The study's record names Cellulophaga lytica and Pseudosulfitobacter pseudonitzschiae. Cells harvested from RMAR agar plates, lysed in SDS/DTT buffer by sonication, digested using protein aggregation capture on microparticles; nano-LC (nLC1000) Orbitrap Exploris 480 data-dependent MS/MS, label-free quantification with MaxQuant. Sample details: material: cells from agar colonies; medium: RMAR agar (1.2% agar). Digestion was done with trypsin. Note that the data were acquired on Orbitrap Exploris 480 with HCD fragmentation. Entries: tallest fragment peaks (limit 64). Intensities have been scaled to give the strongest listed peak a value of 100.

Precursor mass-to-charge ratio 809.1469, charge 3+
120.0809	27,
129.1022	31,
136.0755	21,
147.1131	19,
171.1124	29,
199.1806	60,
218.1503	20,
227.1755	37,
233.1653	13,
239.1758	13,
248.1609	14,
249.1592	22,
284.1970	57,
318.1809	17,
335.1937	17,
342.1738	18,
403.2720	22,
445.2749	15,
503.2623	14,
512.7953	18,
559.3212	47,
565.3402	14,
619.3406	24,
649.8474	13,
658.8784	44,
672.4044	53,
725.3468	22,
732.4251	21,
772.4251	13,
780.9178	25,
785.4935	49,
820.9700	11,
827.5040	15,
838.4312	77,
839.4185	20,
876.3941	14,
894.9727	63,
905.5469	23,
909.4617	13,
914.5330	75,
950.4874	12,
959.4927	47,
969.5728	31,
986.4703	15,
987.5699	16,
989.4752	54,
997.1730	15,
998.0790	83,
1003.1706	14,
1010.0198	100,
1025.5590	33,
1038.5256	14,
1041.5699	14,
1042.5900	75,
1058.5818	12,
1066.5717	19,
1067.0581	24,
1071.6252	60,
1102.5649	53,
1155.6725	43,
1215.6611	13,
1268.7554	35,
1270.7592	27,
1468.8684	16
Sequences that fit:
  IGLFGGAGVGKTVLIQELINNIAK (confidence 99%)
Modified residues: none
Matched intensity: 49%
Bond coverage: 18 of 23
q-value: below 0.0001
Protein match: ATP synthase subunit beta (atpD, F0RER9)
Precursor neutral mass: 2424.419 Da
Stretches of unproven order: I1-G2, G6-A7, G8-V9, G10-K11, N21-I22
Marked peaks: {"y20²⁺": 998.08, "y8": 914.53, "y9": 1042.59, "y21²⁺": 1071.63, "b3": 284.20, "y6": 672.40, "y7": 785.49, "y5": 559.32, "y10": 1155.67, "y11": 1268.76, "y9-NH3": 1025.56, "y1-H2O": 129.10, "y19²⁺": 969.57, "b2": 171.11, "immonium F": 120.08, "b14": 1270.76, "y17²⁺": 905.55, "y2": 218.15, "y1": 147.11, "y9-H2O²⁺": 512.80, "int. GLF": 318.18, "y13": 1468.87, "y15²⁺": 827.50, "y4": 445.27, "b12-NH3": 1041.57, "b9": 772.43, "b12": 1058.58, "b17²⁺": 820.97}
Looks chimeric with: LLESDKTSDILTELDEDVRESILGNLSTK/4 at m/z 809.17, with b2 227.18, y2 248.16, y3 335.19, y6 619.34, y7 732.43, b9 989.48, b10 1102.56